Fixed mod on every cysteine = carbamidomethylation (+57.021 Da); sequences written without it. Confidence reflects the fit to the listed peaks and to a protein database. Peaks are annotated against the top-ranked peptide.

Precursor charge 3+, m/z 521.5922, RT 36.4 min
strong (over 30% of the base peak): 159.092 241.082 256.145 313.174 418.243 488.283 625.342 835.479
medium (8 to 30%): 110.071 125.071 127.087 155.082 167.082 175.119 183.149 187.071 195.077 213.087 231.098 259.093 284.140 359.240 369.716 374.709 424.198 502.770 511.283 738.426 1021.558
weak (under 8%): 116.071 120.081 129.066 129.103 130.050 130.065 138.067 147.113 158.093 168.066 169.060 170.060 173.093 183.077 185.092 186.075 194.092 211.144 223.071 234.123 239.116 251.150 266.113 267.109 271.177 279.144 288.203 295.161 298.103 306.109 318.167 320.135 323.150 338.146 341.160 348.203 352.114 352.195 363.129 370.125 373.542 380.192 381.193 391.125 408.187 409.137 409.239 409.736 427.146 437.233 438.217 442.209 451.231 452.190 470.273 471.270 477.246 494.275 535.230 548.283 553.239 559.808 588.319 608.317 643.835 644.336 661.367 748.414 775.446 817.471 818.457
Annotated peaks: 835.479 [y7], 313.174 [y5^2+], 418.243 [y7^2+], 625.342 [y5], 241.082 [b2-H2O], 256.145 [int(PW-CO)], 488.283 [y4], 159.092 [imm(W)], 231.098 [a2], 155.082 [int(GP)], 284.140 [int(PW)], 183.149 [int(PL-CO)], 502.770 [y8-NH3^2+], 738.426 [y6], 359.240 [y3], 127.087 [int(GP-CO)], 110.071 [imm(H)], 175.119 [y1], 369.716 [y6^2+], 511.283 [y8^2+], 187.071 [int(EG)], 259.093 [b2], 1021.558 [y8], 341.160 [int(GPW)], 348.203 [int(PLH)], 211.144 [int(PL)], 267.109 [int(HE)], 548.283 [int(PLHEA)], 370.125 [b3-H2O], 818.457 [y7-NH3], 588.319 [y10^2+], 409.239 [y7-H2O^2+], 661.367 [int(PLHEAL)], 477.246 [int(PLHE)], 608.317 [y5-NH3], 251.150 [int(LH)], 427.146 [b4-H2O], 451.231 [int(LHEA)], 288.203 [y2], 644.336 [y11-H2O^2+ isotope], 338.146 [int(HEA)], 643.835 [y11-H2O^2+], 470.273 [y4-H2O], 239.116 [int(HE-CO)], 158.093 [y1-NH3], 169.060 [int(EG-H2O)], 271.177 [y2-NH3], 559.808 [y9^2+], 381.193 [int(PWP)], 380.192 [int(LHE)], 320.135 [int(HEA-H2O)], 817.471 [y7-H2O], 438.217 [int(GPWP)], 494.275 [int(PWPL)]
Possible identities: {"EEEGPWPLHEALR": "firm"}
Molecular formula: C70H103N19O22 | Monoisotopic mass: 1561.7525 Da | Precursor error: +1.4 ppm | Share of listed intensity explained: 79% | Cleavages seen: 11 of 12 | Order not shown by the fragments: none

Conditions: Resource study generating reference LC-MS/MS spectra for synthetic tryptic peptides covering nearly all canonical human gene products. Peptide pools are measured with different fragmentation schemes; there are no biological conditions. The sample: run type: standard. These are HCD spectra. Source: synthetic peptides.